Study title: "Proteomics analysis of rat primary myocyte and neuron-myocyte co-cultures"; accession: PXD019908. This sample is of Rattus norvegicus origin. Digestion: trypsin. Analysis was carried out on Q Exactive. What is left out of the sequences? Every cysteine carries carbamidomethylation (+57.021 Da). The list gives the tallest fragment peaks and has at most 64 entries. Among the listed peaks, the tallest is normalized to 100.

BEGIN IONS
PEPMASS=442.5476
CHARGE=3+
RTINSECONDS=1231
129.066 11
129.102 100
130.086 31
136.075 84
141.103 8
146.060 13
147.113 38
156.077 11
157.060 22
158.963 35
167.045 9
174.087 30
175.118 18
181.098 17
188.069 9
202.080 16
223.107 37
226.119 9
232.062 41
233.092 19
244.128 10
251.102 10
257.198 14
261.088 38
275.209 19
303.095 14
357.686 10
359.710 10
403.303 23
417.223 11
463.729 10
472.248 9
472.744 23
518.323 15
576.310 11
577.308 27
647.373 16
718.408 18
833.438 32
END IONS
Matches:
* NSYQDAEDKKK	secure
Modifications: none
Chemical formula: C55H88N16O22
Calculated monoisotopic mass: 1324.6259 Da
Mass error: -3.7 ppm
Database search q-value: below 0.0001
From protein: Non-muscle caldesmon (Cald1, Q62736)
Neutral mass: 1324.621 Da
Stretches of unproven order: N1-S2, Y3-Q4
What each peak is: 129.102 y1-H2O | 136.075 Y immonium | 147.113 y1 | 223.107 int SY-CO | 833.438 y7 | 130.086 y1-NH3 | 174.087 a2 | 403.303 y3 | 472.744 y8-NH3²⁺ | 275.209 y2 | 233.092 int SY-H2O | 718.408 y6 | 202.080 b2 | 647.373 y5 | 518.323 y4 | 257.198 y2-H2O | 417.223 y7²⁺ | 244.128 int DK | 251.102 int SY | 359.710 y6²⁺ | 472.248 y8-H2O²⁺